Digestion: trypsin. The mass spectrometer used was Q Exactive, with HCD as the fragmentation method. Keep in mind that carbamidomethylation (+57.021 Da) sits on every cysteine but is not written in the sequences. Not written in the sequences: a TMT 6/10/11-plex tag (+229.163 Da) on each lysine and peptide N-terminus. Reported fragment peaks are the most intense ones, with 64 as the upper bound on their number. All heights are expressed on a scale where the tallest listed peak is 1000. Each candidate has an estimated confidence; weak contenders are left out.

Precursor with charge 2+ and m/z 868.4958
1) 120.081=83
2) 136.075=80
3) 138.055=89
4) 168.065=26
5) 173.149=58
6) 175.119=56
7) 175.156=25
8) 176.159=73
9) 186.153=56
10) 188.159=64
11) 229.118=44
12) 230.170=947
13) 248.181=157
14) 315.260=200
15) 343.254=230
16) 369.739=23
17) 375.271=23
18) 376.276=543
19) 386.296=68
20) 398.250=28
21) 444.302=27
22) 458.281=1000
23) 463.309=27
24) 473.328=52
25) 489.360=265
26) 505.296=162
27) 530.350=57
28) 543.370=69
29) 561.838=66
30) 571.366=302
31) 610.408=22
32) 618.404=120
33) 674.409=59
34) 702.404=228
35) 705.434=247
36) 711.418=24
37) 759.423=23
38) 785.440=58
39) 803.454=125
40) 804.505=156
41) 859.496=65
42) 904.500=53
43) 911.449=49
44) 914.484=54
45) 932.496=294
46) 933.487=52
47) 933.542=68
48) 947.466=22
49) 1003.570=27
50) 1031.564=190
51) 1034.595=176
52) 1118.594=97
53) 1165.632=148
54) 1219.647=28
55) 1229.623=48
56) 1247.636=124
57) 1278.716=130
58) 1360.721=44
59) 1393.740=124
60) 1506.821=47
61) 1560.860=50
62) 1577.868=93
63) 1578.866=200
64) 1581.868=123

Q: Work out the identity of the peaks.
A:
376.276 y1 +K
489.360 y2 +L
618.404 y3 +E
705.434 y4 +S
804.505 y5 +V
933.542 y6 +E
1034.595 y7 +T
1165.632 y8 +M
1278.716 y9 +L
1393.740 y10 +D
343.254 b1 +L
458.281 b2 +D
571.366 b3 +L
702.404 b4 +M
803.454 b5 +T
932.496 b6 +E
1031.564 b7 +V
1118.594 b8 +S
1247.636 b9 +E
1360.721 b10 +L
785.440 b5-H2O
914.484 b6-H2O
1229.623 b9-H2O
315.260 a1
543.370 a3
674.409 a4
904.500 a6
1003.570 a7
1219.647 a9
859.496 precursor-H2O^2
229.118 int. DL
230.170 cleaved tag

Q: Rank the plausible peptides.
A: LDLMTEVSELK (very strong)

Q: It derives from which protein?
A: Liprin-beta-2 (PPFIBP2, Q8ND30), residues 175 to 185.

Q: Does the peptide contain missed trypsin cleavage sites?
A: None.

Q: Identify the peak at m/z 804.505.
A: The peak at m/z 804.505 is the ion y5, which here means the last 5 residues (VSELK), charge 1+.

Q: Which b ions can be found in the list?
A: b1, b2, b3, b4, b5, b6, b7, b8, b9 and b10.